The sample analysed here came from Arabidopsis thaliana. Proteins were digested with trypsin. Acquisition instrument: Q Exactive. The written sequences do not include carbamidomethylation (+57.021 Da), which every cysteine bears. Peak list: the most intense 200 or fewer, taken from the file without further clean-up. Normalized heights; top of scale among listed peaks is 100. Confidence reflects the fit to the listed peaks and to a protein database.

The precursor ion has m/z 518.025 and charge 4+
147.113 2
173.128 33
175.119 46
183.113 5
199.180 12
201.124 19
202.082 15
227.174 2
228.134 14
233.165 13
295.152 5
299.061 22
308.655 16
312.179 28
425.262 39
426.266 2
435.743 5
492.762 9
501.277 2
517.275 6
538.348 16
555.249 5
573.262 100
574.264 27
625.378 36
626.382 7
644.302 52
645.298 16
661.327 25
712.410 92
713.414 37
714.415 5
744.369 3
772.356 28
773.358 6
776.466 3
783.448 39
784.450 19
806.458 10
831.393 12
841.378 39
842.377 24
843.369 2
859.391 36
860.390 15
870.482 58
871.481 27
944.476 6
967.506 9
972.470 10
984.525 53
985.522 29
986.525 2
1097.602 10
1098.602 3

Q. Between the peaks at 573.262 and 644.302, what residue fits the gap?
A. The gap comes to 71.040. The residue that fits is alanine (A), residue mass 71.037.

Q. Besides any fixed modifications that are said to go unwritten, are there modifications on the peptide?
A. No, nothing to report.

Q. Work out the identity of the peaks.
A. 175.12 y1; 312.18 y2; 425.26 y3; 538.35 y4; 625.38 y5; 712.41 y6; 783.45 y7; 870.48 y8; 435.74 y8^2; 984.53 y9; 492.76 y9^2; 1097.60 y10; 573.26 b5; 644.30 b6; 772.36 b7; 859.39 b8; 972.47 b9; 295.15 y2-NH3; 967.51 y9-NH3; 555.25 b5-H2O; 841.38 b8-H2O; 744.37 a7; 831.39 a8; 944.48 a9; 173.13 internal-SI-CO; 183.11 internal-SI-H2O; 199.18 internal-II-CO; 201.12 internal-SI; 202.08 internal-NS; 227.17 internal-II; 228.13 internal-IN; 426.27 y3 M+1; 574.26 b5 M+1; 626.38 y5 M+1; 713.41 y6 M+1; 714.42 y6 M+2; 773.36 b7 M+1; 784.45 y7 M+1; 842.38 b8-H2O M+1; 860.39 b8 M+1; 871.48 y8 M+1; 985.52 y9 M+1; 986.53 y9 M+2; 1098.60 y10 M+1

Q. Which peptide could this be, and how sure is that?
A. ATREDAQSIINSASSLLHR
P(correct): 99%

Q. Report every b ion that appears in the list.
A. b5, b6, b7, b8 and b9.

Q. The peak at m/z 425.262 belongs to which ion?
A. m/z 425.262 is y3: the last 3 residues (LHR), charge 1+.